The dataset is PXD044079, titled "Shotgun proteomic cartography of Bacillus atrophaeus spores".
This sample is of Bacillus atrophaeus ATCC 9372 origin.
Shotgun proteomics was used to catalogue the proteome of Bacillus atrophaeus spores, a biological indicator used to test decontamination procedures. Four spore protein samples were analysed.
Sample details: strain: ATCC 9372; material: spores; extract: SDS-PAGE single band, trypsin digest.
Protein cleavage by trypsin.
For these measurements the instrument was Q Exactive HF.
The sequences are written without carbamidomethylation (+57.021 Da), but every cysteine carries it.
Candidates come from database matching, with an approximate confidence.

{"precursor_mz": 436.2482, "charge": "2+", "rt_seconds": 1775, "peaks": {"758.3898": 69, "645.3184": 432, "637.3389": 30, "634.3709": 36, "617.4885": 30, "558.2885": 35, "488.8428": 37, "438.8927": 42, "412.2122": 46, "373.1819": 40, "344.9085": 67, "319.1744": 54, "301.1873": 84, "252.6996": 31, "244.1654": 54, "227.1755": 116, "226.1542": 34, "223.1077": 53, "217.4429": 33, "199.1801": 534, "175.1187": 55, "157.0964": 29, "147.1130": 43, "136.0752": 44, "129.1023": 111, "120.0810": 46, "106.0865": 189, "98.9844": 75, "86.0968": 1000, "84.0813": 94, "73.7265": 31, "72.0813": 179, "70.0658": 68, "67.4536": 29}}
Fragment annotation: 147.1130 -> y1 +K; 244.1654 -> y2 +P; 301.1873 -> y3 +G; 558.2885 -> y5 +EQ; 645.3184 -> y6 +S; 227.1755 -> b2 +LL; 129.1023 -> y1-H2O; 226.1542 -> y2-H2O; 199.1801 -> a2; 70.0658 -> imm P; 84.0813 -> imm K-NH3; 86.0968 -> imm L/I
Potential peptides:
1. LLSEQGPK, 0.99
Molecular formula: C38H66N10O13
Bonds covered: 5 of 7
Protein match: Transcriptional regulator (MarR family) protein (BATR1942_08700, A0ABM5LXL1)
Location: 44-51
Measured neutral mass: 870.482 Da
Stretches of unproven order: E4-Q5